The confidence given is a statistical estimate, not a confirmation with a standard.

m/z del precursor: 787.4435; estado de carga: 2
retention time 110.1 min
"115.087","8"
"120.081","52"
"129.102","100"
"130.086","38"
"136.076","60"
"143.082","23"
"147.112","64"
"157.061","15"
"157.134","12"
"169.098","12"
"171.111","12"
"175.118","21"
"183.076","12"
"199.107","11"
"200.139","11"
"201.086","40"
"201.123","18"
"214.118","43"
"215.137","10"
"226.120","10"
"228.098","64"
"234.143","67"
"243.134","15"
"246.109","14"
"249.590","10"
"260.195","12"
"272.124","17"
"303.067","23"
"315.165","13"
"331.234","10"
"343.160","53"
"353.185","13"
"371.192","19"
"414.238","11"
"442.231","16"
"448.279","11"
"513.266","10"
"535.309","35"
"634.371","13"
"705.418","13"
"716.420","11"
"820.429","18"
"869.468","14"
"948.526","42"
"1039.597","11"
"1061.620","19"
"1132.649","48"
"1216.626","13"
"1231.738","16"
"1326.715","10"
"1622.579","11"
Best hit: AAAEVALKDAVSTISK, near certain
Modified residues: none; Explained intensity: 67%; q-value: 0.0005; Precursor neutral mass: 1572.872 Da
Interpreted peaks:
mz,ion
147.112,y1+
234.143,y2+
448.279,y4+
535.309,y5+
634.371,y6+
705.418,y7+
820.429,y8+
948.526,y9+
1061.620,y10+
1132.649,y11+
1231.738,y12+
716.420,y14++
143.082,b2+
214.118,b3+
343.160,b4+
442.231,b5+
513.266,b6+
869.468,b9+
1039.597,b11+
129.102,y1-H2O+
130.086,y1-NH3+
115.087,a2+
315.165,a4+
171.111,int(VA)
183.076,int(AE-H2O)
201.086,int(AE)
201.123,int(IS)
215.137,int(TI)
272.124,int(AAE)
371.192,int(AAEV)

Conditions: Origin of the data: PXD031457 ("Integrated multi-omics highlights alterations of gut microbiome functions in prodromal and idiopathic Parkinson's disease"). Experimental condition: organism: human gut metagenome; material: feces; clinical group: idiopathic REM sleep behaviour disorder. The proteins had been digested by trypsin. Instrument of acquisition: Q Exactive HF.